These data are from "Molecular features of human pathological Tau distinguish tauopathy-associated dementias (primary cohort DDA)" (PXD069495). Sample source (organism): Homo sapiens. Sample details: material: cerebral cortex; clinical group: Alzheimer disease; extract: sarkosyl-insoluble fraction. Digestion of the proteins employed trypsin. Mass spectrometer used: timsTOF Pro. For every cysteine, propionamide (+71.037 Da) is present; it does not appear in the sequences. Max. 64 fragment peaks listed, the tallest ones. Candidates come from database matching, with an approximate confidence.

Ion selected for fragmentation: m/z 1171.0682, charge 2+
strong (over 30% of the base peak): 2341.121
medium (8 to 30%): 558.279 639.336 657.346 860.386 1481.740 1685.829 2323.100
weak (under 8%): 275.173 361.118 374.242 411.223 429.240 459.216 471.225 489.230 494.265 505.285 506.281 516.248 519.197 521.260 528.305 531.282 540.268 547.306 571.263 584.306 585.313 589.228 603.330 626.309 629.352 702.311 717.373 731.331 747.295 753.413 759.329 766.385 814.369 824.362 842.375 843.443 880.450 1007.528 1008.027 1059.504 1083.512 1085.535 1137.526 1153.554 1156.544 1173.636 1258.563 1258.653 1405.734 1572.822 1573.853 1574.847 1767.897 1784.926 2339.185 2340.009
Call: LDICGEGTPQATGFFEVMVAGK
Conf.: very likely, 90%
PTMs: only the fixed ones
Monoisotopic mass: 2340.1130 Da
Precursor error: +3.8 ppm
Explained intensity: 45%
Bond coverage: 9 of 21
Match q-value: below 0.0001
Organism: Homo sapiens
Neutral mass: 2340.122 Da
Residues whose order the peaks leave open: L1-C4, G5-E6, P9-A11, T12-F14, F15-V17, A20-K22
Fragment annotation: {"y3": 275.173, "y4": 374.242, "y5": 505.285, "b4": 516.248, "y11-H2O^2": 584.306, "b6": 702.311, "b7": 759.329, "b8-H2O": 842.375, "b8": 860.386, "y8": 880.450, "b11": 1156.544, "y14": 1481.740, "precursor": 2341.121}